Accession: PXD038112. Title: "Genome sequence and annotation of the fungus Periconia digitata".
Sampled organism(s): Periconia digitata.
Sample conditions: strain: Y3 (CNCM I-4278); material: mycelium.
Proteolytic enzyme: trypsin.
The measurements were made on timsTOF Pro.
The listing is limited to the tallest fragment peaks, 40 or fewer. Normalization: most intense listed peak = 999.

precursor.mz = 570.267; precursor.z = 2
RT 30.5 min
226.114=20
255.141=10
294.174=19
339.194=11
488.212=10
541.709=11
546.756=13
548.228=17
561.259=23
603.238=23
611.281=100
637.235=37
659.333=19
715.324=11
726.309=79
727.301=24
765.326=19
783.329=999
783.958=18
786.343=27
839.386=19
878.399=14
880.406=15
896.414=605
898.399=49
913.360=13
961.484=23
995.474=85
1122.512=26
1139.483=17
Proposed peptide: GSVLGDMADFK
Estimated confidence: almost certain
Next best: none found
PTMs: none; Chemical formula: C49H78N12O17S; Calculated monoisotopic mass: 1138.5329 Da; Share of listed intensity explained: 83%; Bonds covered: 5 of 10; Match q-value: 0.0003; Protein: Uncharacterized protein (PDIGIT_LOCUS2632, A0A9W4U757); Taxon: Periconia digitata
Peak assignments: y7 = 783.329 | y8 = 896.414 | y5 = 611.281 | y9 = 995.474 | y6 = 726.309 | p-H2O^2+ = 561.259 | b3-H2O = 226.114 | y7-H2O = 765.326 | y8-H2O = 878.399